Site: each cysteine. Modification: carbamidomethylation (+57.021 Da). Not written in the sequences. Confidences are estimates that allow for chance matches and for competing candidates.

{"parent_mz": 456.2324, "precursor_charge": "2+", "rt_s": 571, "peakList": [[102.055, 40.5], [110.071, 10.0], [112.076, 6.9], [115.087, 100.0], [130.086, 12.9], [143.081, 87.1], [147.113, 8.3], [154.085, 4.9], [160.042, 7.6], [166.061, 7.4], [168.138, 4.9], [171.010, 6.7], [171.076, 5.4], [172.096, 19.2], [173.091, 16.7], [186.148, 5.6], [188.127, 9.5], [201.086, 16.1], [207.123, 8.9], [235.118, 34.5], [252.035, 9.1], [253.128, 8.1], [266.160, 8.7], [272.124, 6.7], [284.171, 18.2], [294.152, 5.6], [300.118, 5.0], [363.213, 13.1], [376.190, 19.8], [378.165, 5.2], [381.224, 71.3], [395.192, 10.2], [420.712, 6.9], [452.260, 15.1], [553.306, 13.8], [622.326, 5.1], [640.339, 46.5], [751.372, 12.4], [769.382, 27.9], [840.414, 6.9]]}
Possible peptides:
1) AAESTAPHK, 0.99
PTMs: none
Chemical formula: C38H62N12O14
Monoisotopic mass: 910.4508 Da
Intensity explained: 83%
Order not shown by the fragments: none
Peak labels: 115.087 = a2 | 143.081 = b2 | 381.224 = y3 | 640.339 = y6 | 102.055 = E immonium | 235.118 = internal-PH | 769.382 = y7 | 376.190 = y7-H2O++ | 284.171 = y2 | 173.091 = internal-TA | 201.086 = internal-AE | 452.260 = y4 | 553.306 = y5 | 363.213 = y3-H2O | 130.086 = y1-NH3 | 751.372 = y7-H2O | 110.071 = H immonium | 207.123 = internal-PH-CO | 266.160 = y2-H2O | 147.113 = y1 | 420.712 = y8++ | 840.414 = y8 | 272.124 = b3 | 622.326 = y6-H2O

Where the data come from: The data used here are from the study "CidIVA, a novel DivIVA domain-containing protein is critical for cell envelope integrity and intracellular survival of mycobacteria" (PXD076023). Recorded for this sample: organism: Mycobacterium smegmatis; material: cell lysate immunoprecipitate; treatment: anti-FLAG pull-down; time: 12 h growth. Enzyme used for proteolysis: trypsin. Spectra were recorded on orbitrap using HCD fragmentation.